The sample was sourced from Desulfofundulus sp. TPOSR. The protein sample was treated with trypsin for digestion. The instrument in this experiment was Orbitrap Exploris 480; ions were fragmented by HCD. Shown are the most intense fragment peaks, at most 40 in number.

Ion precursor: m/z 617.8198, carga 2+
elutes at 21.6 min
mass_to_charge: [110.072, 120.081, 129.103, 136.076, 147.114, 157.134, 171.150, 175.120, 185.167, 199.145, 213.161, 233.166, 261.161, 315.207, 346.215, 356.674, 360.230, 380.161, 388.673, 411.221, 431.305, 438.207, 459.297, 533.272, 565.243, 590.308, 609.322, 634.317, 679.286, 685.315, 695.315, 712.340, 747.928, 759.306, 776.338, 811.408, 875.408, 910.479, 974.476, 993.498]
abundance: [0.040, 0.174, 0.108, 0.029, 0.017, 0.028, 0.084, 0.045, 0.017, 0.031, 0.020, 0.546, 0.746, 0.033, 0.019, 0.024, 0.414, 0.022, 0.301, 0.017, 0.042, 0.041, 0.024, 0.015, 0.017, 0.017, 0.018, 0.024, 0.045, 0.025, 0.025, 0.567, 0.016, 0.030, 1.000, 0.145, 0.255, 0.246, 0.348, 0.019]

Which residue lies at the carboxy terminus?
Arginine, symbol R.

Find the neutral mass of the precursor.
By the relation M = (m/z − 1.00728) × 2, M is 1233.625 Da.

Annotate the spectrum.
175.120: y_1
565.243: y_4
679.286: y_5
776.338: y_6
388.673: y_6^2
875.408: y_7
438.207: y_7^2
974.476: y_8
261.161: b_2
360.230: b_3
459.297: b_4
712.340: y_6-64
759.306: y_6-17
356.674: y_6-64^2
380.161: y_6-17^2
811.408: y_7-64
910.479: y_8-64
233.166: a_2
431.305: a_4
171.150: int VV-28
185.167: int IV-28
199.145: int VV
213.161: int IV
120.081: imm F

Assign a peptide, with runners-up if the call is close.
FIVVPNEM(ox)NR
Match confidence: 99%
Not ruled out: n/a

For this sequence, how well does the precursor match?
Referenced to the computed m/z of 617.8161, the error is +6.0 ppm.